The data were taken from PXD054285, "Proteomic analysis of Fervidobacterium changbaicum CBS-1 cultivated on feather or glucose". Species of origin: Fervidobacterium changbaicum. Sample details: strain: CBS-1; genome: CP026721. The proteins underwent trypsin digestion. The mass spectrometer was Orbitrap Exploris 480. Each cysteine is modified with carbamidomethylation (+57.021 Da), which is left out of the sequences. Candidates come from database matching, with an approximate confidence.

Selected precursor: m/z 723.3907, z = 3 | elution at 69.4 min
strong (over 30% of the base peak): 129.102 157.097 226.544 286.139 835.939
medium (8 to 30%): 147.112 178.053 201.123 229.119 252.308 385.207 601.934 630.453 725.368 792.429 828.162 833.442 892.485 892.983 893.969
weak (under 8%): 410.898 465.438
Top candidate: GVEVISTGGTAHLLSESGINVK
Assignment confidence: 90%
Next best: none found
Formula: C93H158N26O33
Calculated monoisotopic mass: 2167.1485 Da
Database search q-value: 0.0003
Neutral mass: 2167.150 Da
Order taken from the database: G1-V2, T7-L14, S15-V21
Fragment matches: 147.112 is y1, 833.442 is y8, 792.429 is y16^2, 835.939 is y17^2, 892.485 is y18^2, 157.097 is b2, 286.139 is b3, 385.207 is b4, 129.102 is a2, 201.123 is int IS, 229.119 is int VE, 892.983 is y18^2 M+1